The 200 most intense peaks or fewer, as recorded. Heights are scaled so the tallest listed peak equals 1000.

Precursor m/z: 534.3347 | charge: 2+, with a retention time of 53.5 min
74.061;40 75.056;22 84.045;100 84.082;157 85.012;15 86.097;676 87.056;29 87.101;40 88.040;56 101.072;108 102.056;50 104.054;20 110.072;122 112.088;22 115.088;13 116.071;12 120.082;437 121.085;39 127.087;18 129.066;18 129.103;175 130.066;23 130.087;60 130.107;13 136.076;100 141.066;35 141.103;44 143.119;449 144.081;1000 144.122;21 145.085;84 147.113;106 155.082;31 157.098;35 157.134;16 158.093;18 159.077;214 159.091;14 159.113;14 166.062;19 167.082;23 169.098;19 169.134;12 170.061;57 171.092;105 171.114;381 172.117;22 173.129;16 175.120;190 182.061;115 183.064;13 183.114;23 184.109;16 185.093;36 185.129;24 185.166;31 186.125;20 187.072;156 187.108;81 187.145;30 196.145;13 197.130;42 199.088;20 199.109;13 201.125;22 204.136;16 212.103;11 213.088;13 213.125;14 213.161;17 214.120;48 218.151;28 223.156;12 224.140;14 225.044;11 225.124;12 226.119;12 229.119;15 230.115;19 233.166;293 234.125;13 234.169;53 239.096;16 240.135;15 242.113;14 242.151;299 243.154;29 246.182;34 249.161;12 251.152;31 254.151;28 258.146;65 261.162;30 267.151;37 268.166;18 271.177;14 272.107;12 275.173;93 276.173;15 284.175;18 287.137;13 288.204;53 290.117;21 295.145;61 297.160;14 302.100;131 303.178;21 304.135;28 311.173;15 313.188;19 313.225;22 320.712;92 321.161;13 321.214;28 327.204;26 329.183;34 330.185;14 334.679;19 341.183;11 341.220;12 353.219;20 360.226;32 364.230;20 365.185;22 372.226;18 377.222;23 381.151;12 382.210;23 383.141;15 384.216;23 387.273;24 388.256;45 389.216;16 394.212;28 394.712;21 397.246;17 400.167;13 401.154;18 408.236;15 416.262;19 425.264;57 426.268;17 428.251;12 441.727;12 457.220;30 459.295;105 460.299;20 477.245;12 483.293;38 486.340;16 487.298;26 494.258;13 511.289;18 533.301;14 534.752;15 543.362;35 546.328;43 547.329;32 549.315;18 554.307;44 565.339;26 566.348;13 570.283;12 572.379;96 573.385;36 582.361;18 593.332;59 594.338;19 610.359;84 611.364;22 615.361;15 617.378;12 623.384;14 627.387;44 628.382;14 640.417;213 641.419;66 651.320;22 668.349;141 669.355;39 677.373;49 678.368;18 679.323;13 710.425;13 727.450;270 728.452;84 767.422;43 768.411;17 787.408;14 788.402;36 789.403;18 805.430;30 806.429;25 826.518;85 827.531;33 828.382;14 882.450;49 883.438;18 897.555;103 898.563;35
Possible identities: {"GIAVSPGVVIR": 0.99}
Monoisotopic mass: 1066.6499 Da
Precursor mass error: +4.6 ppm
Matched intensity: 32%
Cleavages seen: 9 of 10
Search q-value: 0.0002
Precursor neutral mass: 1066.655 Da
Order taken from the database: G1-I2
Fragment ions:
| m/z | ion |
|---|---|
| 86.10 | imm L/I |
| 87.10 | imm L/I iso1 |
| 112.09 | imm R-NH3 |
| 143.12 | a2 |
| 144.12 | a2 iso1 |
| 158.09 | y1-NH3 |
| 171.11 | b2 |
| 172.12 | b2 iso1 |
| 175.12 | y1 |
| 224.14 | b3-H2O |
| 240.14 | int(AVS-H2O) |
| 242.11 | int(SPG) |
| 242.15 | b3 |
| 243.15 | b3 iso1 |
| 254.15 | int(PGV) |
| 258.15 | int(AVS) |
| 271.18 | y2-NH3 |
| 288.20 | y2 |
| 313.23 | a4 |
| 320.71 | y6 2+ |
| 321.21 | y6 2+ iso1 |
| 341.18 | int(VSPG) |
| 341.22 | b4 |
| 353.22 | int(PGVV) |
| 364.23 | y7 2+ |
| 387.27 | y3 |
| 428.25 | b5 |
| 486.34 | y4 |
| 543.36 | y5 |
| 640.42 | y6 |
| 641.42 | y6 iso1 |
| 710.43 | y7-NH3 |
| 727.45 | y7 |
| 728.45 | y7 iso1 |
| 826.52 | y8 |
| 897.56 | y9 |
| 898.56 | y9 iso1 |
Likely also present: FIQMSALGAK (2+, m/z 533.29): y1 147.11, y2 218.15, b2 261.16, y3 275.17, y4 388.26, y5 459.30, y6 546.33, y8 805.43

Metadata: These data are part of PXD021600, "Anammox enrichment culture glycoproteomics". Organisms in this study: Candidatus Kuenenia stuttgartensis and Candidatus Brocadia sapporoensis. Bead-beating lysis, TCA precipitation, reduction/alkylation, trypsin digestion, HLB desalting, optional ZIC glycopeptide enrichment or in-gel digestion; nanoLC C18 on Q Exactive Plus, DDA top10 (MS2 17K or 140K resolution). Conditions of this sample: material: enrichment culture biomass. Protein digestion was performed with trypsin. The fragmentation method was HCD.